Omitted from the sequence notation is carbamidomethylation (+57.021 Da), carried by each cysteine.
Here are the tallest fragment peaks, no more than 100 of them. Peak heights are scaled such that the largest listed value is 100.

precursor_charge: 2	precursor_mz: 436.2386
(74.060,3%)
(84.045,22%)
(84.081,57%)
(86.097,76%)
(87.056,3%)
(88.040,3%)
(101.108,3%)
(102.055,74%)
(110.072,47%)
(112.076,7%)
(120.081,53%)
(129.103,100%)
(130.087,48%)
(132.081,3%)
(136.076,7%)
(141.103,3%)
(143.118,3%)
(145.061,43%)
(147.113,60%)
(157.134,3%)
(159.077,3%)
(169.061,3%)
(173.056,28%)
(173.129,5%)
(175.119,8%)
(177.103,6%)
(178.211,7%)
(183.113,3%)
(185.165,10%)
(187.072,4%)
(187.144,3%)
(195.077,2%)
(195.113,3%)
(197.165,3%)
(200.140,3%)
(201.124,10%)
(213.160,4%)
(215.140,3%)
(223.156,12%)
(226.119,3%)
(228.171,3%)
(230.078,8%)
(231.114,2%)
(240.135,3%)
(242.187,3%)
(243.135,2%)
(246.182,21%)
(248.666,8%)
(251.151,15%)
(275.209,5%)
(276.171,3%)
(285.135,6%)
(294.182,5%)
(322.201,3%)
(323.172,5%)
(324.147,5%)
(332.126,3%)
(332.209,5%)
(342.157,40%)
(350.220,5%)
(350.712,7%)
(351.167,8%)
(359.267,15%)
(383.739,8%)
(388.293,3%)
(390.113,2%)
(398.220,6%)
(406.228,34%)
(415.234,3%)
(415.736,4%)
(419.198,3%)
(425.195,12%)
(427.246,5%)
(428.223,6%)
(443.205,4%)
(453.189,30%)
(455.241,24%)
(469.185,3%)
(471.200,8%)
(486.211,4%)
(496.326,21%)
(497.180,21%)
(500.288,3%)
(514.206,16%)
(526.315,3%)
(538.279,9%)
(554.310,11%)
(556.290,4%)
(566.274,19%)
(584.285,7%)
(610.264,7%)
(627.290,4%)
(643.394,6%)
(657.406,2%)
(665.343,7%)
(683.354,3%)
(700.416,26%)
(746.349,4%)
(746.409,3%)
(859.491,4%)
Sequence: [Acetyl]-EGFHIVK (firm)
Modified residues: acetylation on the N-terminus
Monoisotopic mass: 870.4600 Da
Mass error: +3.1 ppm
Matched intensity: 57%
Annotation:
84.045 imm. E-H2O
84.081 imm. K-NH3
86.097 imm. L/I
101.108 imm. K
102.055 imm. E
110.072 imm. H
120.081 imm. F
129.103 y1-H2O
130.087 y1-NH3
147.113 y1
228.171 y2-H2O
246.182 y2
248.666 y4^2+
322.201 y5^2+
342.157 internal GFH
350.220 internal HIV
350.712 y6^2+
359.267 y3
398.220 internal FHI
455.241 internal GFHI
496.326 y4
643.394 y5
700.416 y6

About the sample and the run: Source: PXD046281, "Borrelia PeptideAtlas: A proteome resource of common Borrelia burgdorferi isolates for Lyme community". Sample organism: Borreliella burgdorferi.